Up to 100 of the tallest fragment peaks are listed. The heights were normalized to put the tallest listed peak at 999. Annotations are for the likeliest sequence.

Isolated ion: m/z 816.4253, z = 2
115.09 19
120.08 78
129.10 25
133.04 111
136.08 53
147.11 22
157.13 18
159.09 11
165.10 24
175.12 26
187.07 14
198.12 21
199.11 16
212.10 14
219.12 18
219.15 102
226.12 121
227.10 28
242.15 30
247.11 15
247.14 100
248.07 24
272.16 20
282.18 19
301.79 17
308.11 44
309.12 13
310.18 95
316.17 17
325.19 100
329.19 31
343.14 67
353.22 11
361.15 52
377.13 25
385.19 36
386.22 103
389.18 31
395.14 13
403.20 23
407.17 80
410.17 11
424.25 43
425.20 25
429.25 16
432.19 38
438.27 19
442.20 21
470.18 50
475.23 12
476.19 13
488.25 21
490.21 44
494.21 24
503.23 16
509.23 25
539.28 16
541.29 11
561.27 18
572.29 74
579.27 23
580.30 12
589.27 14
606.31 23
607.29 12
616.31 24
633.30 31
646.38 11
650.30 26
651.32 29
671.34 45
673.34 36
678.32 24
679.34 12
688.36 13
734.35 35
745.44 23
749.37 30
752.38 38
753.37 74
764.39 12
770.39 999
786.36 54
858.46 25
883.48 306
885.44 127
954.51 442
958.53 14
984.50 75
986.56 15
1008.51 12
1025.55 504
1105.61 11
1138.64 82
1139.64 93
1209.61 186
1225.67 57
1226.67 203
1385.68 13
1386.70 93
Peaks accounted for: 175.12 -> y1 | 329.19 -> y3 | 386.22 -> y4 | 572.29 -> y5 | 673.34 -> y6 | 770.39 -> y7 | 883.48 -> y8 | 954.51 -> y9 | 1025.55 -> y10 | 1138.64 -> y11 | 1225.67 -> y12 | 1385.68 -> y13 | 247.14 -> b2 | 407.17 -> b3 | 494.21 -> b4 | 607.29 -> b5 | 678.32 -> b6 | 749.37 -> b7 | 752.38 -> y7-H2O | 753.37 -> y7-NH3 | 1008.51 -> y10-NH3 | 476.19 -> b4-H2O | 589.27 -> b5-H2O | 219.15 -> a2 | 199.11 -> internal PT | 212.10 -> internal GPG | 248.07 -> internal C[+57.0215]S | 272.16 -> internal SLA | 282.18 -> internal ALP | 308.11 -> internal FC[+57.0215] | 343.14 -> internal C[+57.0215]SL-H2O | 353.22 -> internal AALP | 361.15 -> internal C[+57.0215]SL | 377.13 -> internal FC[+57.0215]S-H2O | 385.19 -> internal PTW | 395.14 -> internal FC[+57.0215]S | 432.19 -> internal C[+57.0215]SLA | 120.08 -> immonium F | 133.04 -> immonium C(cam) | 159.09 -> immonium W | 1139.64 -> y11 M+1
Proposed peptides:
1. VFC[+57.0215]SLAALPTWGPGR: confident
Modifications: carbamidomethylation on C3
Formula: C75H114N20O19S
Cleavages seen: 12 of 14
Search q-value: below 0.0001
Observed mass: 1630.836 Da
Residues the ladder does not order: V1-F2, P13-G14

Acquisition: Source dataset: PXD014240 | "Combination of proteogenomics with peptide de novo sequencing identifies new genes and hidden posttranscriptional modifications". The sample was obtained from Sordaria macrospora. Proteogenomics study refining the genome annotation of the model fungus Sordaria macrospora by combining database searches, six-frame translation and de novo peptide sequencing. Wild-type mycelium was grown in different media (BMM, CM, SWG) and for different times (2 to 7 days) to cover developmental and physiological states, including detection of A-to-I RNA editing events. Sample conditions: strain: R19027 (wild type); genotype: wild type; genome: PRJNA391581; material: mycelium; time: 7 days; medium: BMM liquid medium; method: trypsin digestion, pH 8. Digestion of the proteins employed trypsin.